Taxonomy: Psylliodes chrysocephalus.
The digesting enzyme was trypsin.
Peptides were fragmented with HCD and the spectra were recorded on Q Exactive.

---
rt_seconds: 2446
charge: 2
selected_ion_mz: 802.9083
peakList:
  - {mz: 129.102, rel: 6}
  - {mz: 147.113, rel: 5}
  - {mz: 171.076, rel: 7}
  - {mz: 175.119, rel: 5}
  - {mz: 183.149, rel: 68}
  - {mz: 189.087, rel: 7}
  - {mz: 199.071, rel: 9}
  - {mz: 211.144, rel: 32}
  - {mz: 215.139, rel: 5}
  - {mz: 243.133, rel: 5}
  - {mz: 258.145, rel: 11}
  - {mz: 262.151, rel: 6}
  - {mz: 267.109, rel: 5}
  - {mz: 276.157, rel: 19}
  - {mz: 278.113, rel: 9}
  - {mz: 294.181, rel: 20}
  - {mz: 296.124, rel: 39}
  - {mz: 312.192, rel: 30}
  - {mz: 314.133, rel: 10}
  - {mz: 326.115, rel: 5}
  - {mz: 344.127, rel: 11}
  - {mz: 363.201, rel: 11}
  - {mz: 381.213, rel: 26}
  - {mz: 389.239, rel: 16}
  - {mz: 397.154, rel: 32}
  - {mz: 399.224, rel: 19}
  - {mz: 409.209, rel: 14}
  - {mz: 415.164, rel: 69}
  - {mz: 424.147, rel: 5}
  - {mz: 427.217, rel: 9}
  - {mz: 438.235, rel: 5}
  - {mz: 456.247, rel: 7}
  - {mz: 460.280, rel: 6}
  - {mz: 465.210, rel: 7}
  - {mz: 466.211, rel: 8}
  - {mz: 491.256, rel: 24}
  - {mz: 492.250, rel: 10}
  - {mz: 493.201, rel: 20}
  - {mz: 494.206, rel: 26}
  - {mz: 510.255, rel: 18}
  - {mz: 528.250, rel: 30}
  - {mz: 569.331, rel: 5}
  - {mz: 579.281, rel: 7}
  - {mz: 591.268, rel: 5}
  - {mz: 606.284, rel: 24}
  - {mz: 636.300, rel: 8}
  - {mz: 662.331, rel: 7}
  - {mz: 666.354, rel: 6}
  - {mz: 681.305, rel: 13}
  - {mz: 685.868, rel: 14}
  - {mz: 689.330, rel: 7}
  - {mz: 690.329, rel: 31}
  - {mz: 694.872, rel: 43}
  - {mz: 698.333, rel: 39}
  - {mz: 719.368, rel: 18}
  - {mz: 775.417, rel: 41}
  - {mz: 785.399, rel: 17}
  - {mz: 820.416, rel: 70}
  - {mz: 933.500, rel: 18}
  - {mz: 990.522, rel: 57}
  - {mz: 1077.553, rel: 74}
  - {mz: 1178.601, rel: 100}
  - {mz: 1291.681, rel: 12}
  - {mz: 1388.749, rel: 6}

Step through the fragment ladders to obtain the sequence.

At charge 2+, a precursor m/z of 802.9083 gives a neutral mass of 1603.802 Da.

Take water plus a proton (19.018) as the start and read the y series from the C-terminus:
y1 175.119: +156.101 = R
y2 262.151: +87.032 = S
y3 363.201: +101.050 = T
y4 491.256: +128.055 = Q
y5 606.284: +115.028 = D
y6 719.368: +113.084 = L/I
y7 820.416: +101.048 = T
y8 933.500: +113.084 = L/I
y9 990.522: +57.022 = G
y10 1077.553: +87.031 = S
y11 1178.601: +101.048 = T
y12 1291.681: +113.080 = L/I
y13 1388.749: +97.068 = P
Intact peptide (MH+) less the final y ion: 216.06 = tentatively D + T, or E + S, order unknown

b series | from N-terminus | start H+ (1.007):
b(n) 314.133: +313.126 = a stretch of undetermined residues
b(n) 427.217: +113.084 = L/I
b(n) 785.399: +358.182 = a stretch of undetermined residues

Sequence with mass gaps: (216.06 Da)PLTSGLTLDQTSR. I and L are not distinguished.

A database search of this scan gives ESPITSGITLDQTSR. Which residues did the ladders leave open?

216.06 = ES (calculated 216.075)
Total: 1603.805 Da calculated, 1603.802 Da from the precursor.

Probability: 0.99
Ions assigned: 175.119: y1, 183.149: PI-CO internal, 189.087: a2, 199.071: b2-H2O, 211.144: PI internal, 215.139: IT internal, 258.145: SGI internal, 262.151: y2, 294.181: PIT-H2O internal, 296.124: b3-H2O, 312.192: PIT internal, 314.133: b3, 363.201: y3, 399.224: a4, 409.209: b4-H2O, 427.217: b4, 456.247: PITSG internal, 491.256: y4, 510.255: b5-H2O, 569.331: PITSGI internal, 606.284: y5, 685.868: y13-H2O++, 694.872: y13++, 719.368: y6, 785.399: b8, 820.416: y7, 933.500: y8, 990.522: y9, 1077.553: y10, 1178.601: y11, 1291.681: y12, 1388.749: y13